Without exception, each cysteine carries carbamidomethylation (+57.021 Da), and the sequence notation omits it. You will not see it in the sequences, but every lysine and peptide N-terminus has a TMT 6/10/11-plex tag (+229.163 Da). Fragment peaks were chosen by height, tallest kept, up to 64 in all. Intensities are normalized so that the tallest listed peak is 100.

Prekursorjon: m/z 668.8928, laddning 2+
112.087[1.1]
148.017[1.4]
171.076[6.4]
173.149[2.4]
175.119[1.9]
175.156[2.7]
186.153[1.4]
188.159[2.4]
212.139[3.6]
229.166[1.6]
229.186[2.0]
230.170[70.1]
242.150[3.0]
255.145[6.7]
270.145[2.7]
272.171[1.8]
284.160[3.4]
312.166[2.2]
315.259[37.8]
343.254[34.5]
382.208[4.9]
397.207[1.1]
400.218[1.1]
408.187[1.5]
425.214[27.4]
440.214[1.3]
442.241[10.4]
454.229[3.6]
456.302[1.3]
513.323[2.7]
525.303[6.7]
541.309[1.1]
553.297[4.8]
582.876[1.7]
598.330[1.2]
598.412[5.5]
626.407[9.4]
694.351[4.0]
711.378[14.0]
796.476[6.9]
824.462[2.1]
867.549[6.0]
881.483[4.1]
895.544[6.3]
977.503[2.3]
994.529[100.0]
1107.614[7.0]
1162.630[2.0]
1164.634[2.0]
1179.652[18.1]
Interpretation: IP(ox)GLP(ox)GVP(ox)GPR (more likely than not)
Ions assigned: 112.09 (Imm-R-NH3), 171.08 (int(P(ox)G)), 175.12 (y1), 230.17 (whole tag), 255.15 (y2-NH3), 270.15 (int(P(ox)GV)), 272.17 (y2), 284.16 (int(P(ox)GL)), 312.17 (y3-NH3), 315.26 (a1), 343.25 (b1), 397.21 (int(P(ox)GLP(ox))), 425.21 (y4-NH3), 440.21 (int(P(ox)GVP(ox)G)), 442.24 (y4), 454.23 (int(P(ox)GLP(ox)G)), 456.30 (b2), 513.32 (b3), 541.31 (y5), 553.30 (int(P(ox)GLP(ox)GV)), 598.33 (y6), 598.41 (a4), 626.41 (b4), 694.35 (y7-NH3), 711.38 (y7), 796.48 (b6), 824.46 (y8), 867.55 (a7), 881.48 (y9), 895.54 (b7), 977.50 (y10-NH3), 994.53 (y10)

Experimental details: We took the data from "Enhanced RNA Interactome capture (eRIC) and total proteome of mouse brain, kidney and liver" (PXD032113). Taxon: Mus musculus. Peptides were generated by digestion with trypsin. Measured on Orbitrap Fusion Lumos.